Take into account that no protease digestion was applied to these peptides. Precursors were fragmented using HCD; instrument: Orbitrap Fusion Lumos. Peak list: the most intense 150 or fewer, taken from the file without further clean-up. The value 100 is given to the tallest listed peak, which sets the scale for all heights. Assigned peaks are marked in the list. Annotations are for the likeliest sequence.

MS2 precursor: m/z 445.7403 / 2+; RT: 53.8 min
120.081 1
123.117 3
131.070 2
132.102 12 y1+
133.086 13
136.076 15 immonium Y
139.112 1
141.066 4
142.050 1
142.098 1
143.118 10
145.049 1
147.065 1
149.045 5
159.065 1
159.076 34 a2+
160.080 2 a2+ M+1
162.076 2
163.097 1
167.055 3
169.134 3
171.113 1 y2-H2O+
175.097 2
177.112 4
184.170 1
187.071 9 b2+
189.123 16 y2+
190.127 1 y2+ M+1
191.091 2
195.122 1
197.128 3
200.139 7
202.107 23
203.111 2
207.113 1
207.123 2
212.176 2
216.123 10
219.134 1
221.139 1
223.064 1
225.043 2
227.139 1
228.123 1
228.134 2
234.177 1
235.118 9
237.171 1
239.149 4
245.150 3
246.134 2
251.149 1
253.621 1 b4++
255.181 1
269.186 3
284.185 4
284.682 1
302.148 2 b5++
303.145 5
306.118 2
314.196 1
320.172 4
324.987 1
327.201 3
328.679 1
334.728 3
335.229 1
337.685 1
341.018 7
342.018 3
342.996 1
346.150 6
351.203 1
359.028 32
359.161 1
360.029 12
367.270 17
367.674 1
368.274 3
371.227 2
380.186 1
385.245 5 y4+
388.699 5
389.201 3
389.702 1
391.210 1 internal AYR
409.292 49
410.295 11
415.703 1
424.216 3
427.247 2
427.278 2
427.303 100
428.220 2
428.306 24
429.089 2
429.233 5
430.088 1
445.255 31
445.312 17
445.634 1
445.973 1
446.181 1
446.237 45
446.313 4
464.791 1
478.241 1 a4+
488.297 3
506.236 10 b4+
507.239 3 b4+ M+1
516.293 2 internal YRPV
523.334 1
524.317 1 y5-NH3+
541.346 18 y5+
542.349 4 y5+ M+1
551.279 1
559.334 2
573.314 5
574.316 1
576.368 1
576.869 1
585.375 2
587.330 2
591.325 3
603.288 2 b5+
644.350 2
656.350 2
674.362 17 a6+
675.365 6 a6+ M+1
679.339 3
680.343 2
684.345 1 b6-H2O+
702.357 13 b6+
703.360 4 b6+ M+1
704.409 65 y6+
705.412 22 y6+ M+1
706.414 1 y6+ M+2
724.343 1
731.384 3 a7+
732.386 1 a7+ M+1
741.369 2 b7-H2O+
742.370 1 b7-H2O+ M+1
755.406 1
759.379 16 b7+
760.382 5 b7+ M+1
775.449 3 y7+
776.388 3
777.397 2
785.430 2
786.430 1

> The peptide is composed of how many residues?
It contains 8 residues.

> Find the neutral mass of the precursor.
Using (m/z − 1.00728) × 2, the mass is 889.466 Da.

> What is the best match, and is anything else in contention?
DAYRPVGL
ID confidence: 99%
Alternative assignments: none

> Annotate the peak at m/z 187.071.
The m/z 187.071 peak is b2+, meaning the first 2 residues (DA), charge 1+.